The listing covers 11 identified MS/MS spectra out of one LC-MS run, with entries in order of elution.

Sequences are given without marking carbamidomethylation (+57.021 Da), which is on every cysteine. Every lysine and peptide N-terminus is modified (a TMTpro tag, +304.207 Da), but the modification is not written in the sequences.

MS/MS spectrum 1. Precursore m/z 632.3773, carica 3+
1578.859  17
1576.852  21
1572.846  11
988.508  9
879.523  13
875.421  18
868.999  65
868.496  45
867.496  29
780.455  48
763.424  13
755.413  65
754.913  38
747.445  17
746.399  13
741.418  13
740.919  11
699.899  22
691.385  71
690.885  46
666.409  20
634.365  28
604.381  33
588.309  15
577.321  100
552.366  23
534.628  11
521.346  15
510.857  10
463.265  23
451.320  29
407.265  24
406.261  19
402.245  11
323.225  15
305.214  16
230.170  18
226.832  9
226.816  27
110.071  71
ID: AKVISAEGEVQR
Probability: 0.90
Precursor mass error: -1.7 ppm | Bonds covered: 4 of 11 | Protein: Band 7 protein (Bd2304, Q6MKS9)
Explained peaks:
| m/z | ion |
|---|---|
| 305.214 | cleaved tag |
| 402.245 | y3 |
| 510.857 | b4++ |
| 588.309 | y5 |
| 747.445 | b9++ |
| 875.421 | y8 |
| 988.508 | y9 |

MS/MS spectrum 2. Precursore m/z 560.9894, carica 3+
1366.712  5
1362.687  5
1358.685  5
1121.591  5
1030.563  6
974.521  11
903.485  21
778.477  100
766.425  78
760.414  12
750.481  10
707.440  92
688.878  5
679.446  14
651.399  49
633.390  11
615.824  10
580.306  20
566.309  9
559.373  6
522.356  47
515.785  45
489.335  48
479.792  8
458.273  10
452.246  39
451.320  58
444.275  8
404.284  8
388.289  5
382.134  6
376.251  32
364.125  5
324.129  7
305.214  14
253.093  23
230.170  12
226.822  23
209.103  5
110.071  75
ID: ALAFAHDEAK
Probability: 0.99
Precursor mass error: -1.7 ppm | Bonds covered: 9 of 9 | Protein: Uncharacterized protein (Bd2030, Q6MLI0)
Explained peaks:
| m/z | ion |
|---|---|
| 110.071 | immonium H |
| 209.103 | internal AH |
| 253.093 | internal HD |
| 305.214 | cleaved tag |
| 324.129 | internal AHD |
| 364.125 | internal HDE-H2O |
| 376.251 | b1 |
| 382.134 | internal HDE |
| 451.320 | y1 |
| 452.246 | y5++ |
| 458.273 | b6++ |
| 489.335 | b2 |
| 515.785 | b7++ |
| 522.356 | y2 |
| 580.306 | b8++ |
| 615.824 | b9++ |
| 633.390 | y3-H2O |
| 651.399 | y3 |
| 679.446 | a4 |
| 707.440 | b4 |
| 750.481 | a5 |
| 766.425 | y4 |
| 778.477 | b5 |
| 903.485 | y5 |
| 974.521 | y6 |
| 1030.563 | b7 |
| 1121.591 | y7 |

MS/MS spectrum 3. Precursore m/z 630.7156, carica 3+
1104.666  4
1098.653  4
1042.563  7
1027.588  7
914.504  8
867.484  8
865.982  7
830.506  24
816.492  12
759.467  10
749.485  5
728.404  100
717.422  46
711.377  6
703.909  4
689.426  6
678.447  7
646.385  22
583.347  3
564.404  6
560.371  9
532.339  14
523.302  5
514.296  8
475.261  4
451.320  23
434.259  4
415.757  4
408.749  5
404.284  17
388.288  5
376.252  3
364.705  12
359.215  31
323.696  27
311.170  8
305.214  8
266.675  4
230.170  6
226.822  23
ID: AALAQGPVEANLK
Probability: 0.90
Precursor mass error: +1.0 ppm | Bonds covered: 8 of 12 | Protein: Serine protease, subtilase family (Bd1444, Q6MN19)
Explained peaks:
| m/z | ion |
|---|---|
| 305.214 | cleaved tag |
| 376.252 | b1 |
| 451.320 | y1 |
| 560.371 | b3 |
| 564.404 | y2 |
| 678.447 | y3 |
| 749.485 | y4 |
| 759.467 | b5 |
| 816.492 | b6 |

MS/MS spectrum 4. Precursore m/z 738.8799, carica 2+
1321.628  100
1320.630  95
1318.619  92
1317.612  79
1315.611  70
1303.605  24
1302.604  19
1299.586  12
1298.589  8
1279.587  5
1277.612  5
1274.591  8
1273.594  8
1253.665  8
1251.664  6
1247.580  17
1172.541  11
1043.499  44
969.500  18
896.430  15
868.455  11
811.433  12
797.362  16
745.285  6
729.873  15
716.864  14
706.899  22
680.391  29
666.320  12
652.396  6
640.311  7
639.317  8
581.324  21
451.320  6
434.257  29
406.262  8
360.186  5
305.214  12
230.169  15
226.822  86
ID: EFVMGTMTTR
Probability: 0.99
Precursor mass error: +1.0 ppm | Bonds covered: 6 of 9 | Protein: Pyruvate carboxylase (Bd3578, Q6MHG7)
Explained peaks:
| m/z | ion |
|---|---|
| 305.214 | cleaved tag |
| 360.186 | y3-NH3 |
| 406.262 | a1 |
| 434.257 | b1 |
| 581.324 | b2 |
| 652.396 | a3 |
| 666.320 | y6 |
| 680.391 | b3 |
| 729.873 | prec-H2O++ |
| 797.362 | y7 |
| 811.433 | b4 |
| 868.455 | b5 |
| 896.430 | y8 |
| 969.500 | b6 |
| 1043.499 | y9 |

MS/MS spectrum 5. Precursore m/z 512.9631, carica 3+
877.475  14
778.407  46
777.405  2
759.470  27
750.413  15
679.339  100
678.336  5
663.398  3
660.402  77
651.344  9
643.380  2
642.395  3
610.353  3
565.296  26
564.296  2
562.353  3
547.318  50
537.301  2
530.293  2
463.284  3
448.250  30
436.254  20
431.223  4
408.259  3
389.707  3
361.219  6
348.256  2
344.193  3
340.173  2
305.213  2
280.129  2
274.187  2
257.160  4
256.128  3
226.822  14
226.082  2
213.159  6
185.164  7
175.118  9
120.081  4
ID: MENVVIVSSVR
Probability: 0.99
Precursor mass error: +0.6 ppm | Bonds covered: 10 of 10 | Protein: Probable acetyl-CoA acetyltransferase (Bd2095, Q6MLB9)
Explained peaks:
| m/z | ion |
|---|---|
| 175.118 | y1 |
| 185.164 | internal VI-CO |
| 213.159 | internal VI |
| 257.160 | y2-NH3 |
| 274.187 | y2 |
| 305.213 | cleaved tag |
| 344.193 | y3-NH3 |
| 361.219 | y3 |
| 408.259 | a1 |
| 431.223 | y4-NH3 |
| 436.254 | b1 |
| 448.250 | y4 |
| 530.293 | y5-NH3 |
| 537.301 | a2 |
| 547.318 | y5 |
| 565.296 | b2 |
| 642.395 | y6-H2O |
| 643.380 | y6-NH3 |
| 651.344 | a3 |
| 660.402 | y6 |
| 679.339 | b3 |
| 750.413 | a4 |
| 759.470 | y7 |
| 778.407 | b4 |
| 877.475 | b5 |

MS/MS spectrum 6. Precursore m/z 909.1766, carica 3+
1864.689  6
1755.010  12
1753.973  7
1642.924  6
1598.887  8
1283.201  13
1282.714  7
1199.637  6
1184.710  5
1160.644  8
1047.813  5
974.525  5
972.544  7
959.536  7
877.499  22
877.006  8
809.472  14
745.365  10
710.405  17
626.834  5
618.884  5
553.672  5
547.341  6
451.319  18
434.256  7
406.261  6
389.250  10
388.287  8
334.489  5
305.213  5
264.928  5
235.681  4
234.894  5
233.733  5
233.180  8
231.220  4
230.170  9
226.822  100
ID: ELYVYPGGKHELINDTIR
Probability: 0.90
Precursor mass error: -0.6 ppm | Bonds covered: 7 of 17 | Protein: Serine aminopeptidase S33 domain-containing protein (Bd3128, Q6MIM6)
Explained peaks:
| m/z | ion |
|---|---|
| 305.213 | cleaved tag |
| 389.250 | y3 |
| 406.261 | a1 |
| 434.256 | b1 |
| 547.341 | b2 |
| 710.405 | b3 |
| 809.472 | b4 |
| 877.006 | b10++ |
| 877.499 | y13++ |
| 972.544 | b5 |
| 1753.973 | y13 |

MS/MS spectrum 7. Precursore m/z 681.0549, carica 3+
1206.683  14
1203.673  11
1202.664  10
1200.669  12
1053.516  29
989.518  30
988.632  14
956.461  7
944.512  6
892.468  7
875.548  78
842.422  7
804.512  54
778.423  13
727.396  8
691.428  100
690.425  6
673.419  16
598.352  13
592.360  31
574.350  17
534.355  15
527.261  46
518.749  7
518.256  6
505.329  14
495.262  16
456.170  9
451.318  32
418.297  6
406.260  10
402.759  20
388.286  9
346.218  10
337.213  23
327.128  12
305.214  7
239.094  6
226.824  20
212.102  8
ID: TVSVLALPNDEM(+15.99)K
Probability: 0.99
Precursor mass error: +0.3 ppm | Bonds covered: 12 of 12 | Protein: Ribonuclease Y 1 (rny1, Q6MNQ3)
Explained peaks:
| m/z | ion |
|---|---|
| 212.102 | internal PN |
| 305.214 | cleaved tag |
| 327.128 | internal PND |
| 406.260 | b1 |
| 451.318 | y1 |
| 456.170 | internal PNDE |
| 495.262 | y6-CH4SO++ |
| 505.329 | b2 |
| 518.256 | y6-H2O++ |
| 518.749 | y6-NH3++ |
| 527.261 | y6++ |
| 534.355 | y2-CH4SO |
| 574.350 | b3-H2O |
| 592.360 | b3 |
| 598.352 | y2 |
| 673.419 | b4-H2O |
| 691.428 | b4 |
| 727.396 | y3 |
| 778.423 | y4-CH4SO |
| 804.512 | b5 |
| 842.422 | y4 |
| 875.548 | b6 |
| 892.468 | y5-CH4SO |
| 956.461 | y5 |
| 988.632 | b7 |
| 989.518 | y6-CH4SO |
| 1053.516 | y6 |

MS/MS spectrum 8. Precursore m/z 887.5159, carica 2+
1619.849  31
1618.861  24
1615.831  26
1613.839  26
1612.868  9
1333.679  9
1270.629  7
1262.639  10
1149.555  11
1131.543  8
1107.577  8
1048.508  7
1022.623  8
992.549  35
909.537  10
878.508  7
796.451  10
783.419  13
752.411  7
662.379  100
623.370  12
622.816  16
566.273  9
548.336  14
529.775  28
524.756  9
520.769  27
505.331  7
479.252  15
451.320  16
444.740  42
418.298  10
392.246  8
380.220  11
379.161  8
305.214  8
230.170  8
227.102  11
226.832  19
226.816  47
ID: LSQYILEGDK
Probability: 0.90
Precursor mass error: +0.2 ppm | Bonds covered: 7 of 9 | Protein: tRNA pseudouridine synthase B (truB, Q6MMS4)
Explained peaks:
| m/z | ion |
|---|---|
| 305.214 | cleaved tag |
| 418.298 | b1 |
| 451.320 | y1 |
| 505.331 | b2 |
| 548.336 | y2-H2O |
| 623.370 | y3 |
| 752.411 | y4 |
| 796.451 | b4 |
| 878.508 | prec-H2O++ |
| 909.537 | b5 |
| 1022.623 | b6 |

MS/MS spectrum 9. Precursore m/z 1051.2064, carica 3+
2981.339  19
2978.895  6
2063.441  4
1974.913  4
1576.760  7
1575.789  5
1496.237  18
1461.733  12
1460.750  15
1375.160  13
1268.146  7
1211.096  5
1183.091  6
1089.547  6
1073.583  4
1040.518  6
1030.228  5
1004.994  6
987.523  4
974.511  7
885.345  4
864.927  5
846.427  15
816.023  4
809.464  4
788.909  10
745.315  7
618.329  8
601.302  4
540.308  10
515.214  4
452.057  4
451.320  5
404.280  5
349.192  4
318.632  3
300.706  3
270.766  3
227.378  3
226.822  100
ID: VYELNRVPEGDDASTGAVWGLPQAFR
Probability: 0.90
Precursor mass error: -2.7 ppm | Bonds covered: 9 of 25 | Protein: Putative helicase/SNF2 family domain protein (Bd1666, Q6MMG5)
Explained peaks:
| m/z | ion |
|---|---|
| 404.280 | b1 |
| 540.308 | b6++ |
| 601.302 | y5-NH3 |
| 618.329 | y5 |
| 788.909 | b11++ |
| 809.464 | b4 |
| 846.427 | b12++ |
| 974.511 | y8 |
| 1073.583 | y9 |
| 1089.547 | b18++ |
| 1211.096 | b20++ |
| 1460.750 | y14 |
| 1575.789 | y15 |

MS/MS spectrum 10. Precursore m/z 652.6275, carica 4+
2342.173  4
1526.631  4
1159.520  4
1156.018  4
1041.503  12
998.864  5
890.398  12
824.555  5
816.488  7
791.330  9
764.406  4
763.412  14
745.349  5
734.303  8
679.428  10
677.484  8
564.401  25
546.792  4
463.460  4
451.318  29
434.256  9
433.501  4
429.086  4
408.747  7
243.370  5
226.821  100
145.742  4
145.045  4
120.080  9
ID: ELTDYDLQALLLVHDLK
Probability: 0.90
Precursor mass error: -0.3 ppm | Bonds covered: 7 of 16 | Protein: Pyruvate dehydrogenase E1 component (ace, Q6MQR6)
Explained peaks:
| m/z | ion |
|---|---|
| 408.747 | y4++ |
| 434.256 | b1 |
| 451.318 | y1 |
| 564.401 | y2 |
| 679.428 | y3 |
| 763.412 | b4 |
| 816.488 | y4 |
| 1041.503 | b6 |

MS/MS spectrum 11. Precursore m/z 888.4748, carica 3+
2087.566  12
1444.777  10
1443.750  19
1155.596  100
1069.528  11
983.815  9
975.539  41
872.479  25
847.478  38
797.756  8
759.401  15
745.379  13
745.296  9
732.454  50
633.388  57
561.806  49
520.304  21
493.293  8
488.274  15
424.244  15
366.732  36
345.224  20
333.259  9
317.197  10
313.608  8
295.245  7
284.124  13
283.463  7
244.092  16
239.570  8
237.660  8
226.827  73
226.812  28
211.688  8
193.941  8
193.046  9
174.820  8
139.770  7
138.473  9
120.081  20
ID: SQLVDQFVSSLPADIAVEDGIR
Probability: 0.90
Precursor mass error: -4.2 ppm | Bonds covered: 9 of 21 | Protein: Holliday junction branch migration complex subunit RuvA (ruvA, Q6MKB7)
Explained peaks:
| m/z | ion |
|---|---|
| 120.081 | immonium F |
| 244.092 | internal DQ |
| 284.124 | internal PAD |
| 345.224 | y3 |
| 520.304 | b2 |
| 633.388 | b3 |
| 732.454 | b4 |
| 759.401 | y7 |
| 847.478 | b5 |
| 872.479 | y8 |
| 975.539 | b6 |
| 1155.596 | y11 |

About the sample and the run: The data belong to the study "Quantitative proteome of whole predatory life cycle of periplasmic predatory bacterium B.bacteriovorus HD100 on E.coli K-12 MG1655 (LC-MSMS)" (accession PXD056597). The sample analysed here came from Bdellovibrio bacteriovorus HD100. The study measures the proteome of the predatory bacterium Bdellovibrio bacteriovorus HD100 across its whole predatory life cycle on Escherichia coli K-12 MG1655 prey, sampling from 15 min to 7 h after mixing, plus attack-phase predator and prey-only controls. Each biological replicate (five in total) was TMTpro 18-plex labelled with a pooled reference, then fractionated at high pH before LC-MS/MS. Sample conditions: strain: HD100 and K-12 MG1655; material: cell pellet; genotype: wild type; medium: Ca/HEPES buffer. The proteins were cleaved with trypsin. Instrument | Orbitrap Fusion Lumos.